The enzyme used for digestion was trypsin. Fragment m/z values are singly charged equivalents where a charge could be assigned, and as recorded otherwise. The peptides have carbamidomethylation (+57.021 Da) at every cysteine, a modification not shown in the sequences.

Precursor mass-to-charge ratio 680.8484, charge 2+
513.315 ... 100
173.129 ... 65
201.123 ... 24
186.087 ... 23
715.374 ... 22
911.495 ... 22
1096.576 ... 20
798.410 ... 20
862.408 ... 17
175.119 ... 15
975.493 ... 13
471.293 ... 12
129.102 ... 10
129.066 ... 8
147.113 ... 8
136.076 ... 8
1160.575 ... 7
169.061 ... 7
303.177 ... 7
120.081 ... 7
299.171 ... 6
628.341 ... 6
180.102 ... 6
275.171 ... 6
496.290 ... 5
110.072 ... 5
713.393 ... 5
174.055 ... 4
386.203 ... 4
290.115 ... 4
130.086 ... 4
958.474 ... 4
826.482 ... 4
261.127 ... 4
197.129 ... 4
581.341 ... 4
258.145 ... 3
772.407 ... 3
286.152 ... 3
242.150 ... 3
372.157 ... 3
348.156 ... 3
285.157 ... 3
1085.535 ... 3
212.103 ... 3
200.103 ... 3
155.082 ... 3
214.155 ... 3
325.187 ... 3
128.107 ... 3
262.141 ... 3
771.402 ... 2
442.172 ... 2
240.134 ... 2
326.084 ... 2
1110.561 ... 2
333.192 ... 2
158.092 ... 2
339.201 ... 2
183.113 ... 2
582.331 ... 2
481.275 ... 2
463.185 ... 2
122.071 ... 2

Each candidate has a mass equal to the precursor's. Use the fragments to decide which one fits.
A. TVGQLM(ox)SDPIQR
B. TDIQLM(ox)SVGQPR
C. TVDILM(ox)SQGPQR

Choice A (TVGQLM(ox)SDPIQR). Ion matches (b and y): 11 for A, 1 for B and 4 for C.

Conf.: almost certain, 99%
Fragment matches: y1 = 175.12, y2 = 303.18, y4 = 513.32, y5 = 628.34, y6 = 715.37, y7 = 862.41, y8 = 975.49, y10 = 1160.58, b2 = 201.12, b3 = 258.15, b4 = 386.20, y1-NH3 = 158.09, y2-NH3 = 286.15, y4-NH3 = 496.29, y7-CH4SO = 798.41, y8-CH4SO = 911.50, y8-NH3 = 958.47, y9-H2O = 1085.54, y10-CH4SO = 1096.58, b2-H2O = 183.11, b3-H2O = 240.13, b5-H2O = 481.28, a2 = 173.13, int(GQ) = 186.09, int(QL-CO) = 214.16, int(QL) = 242.15, int(LM(ox)) = 261.13, int(VGQ) = 285.16, int(GQL) = 299.17, int(PIQ) = 339.20, int(LM(ox)S) = 348.16, int(LM(ox)SD) = 463.19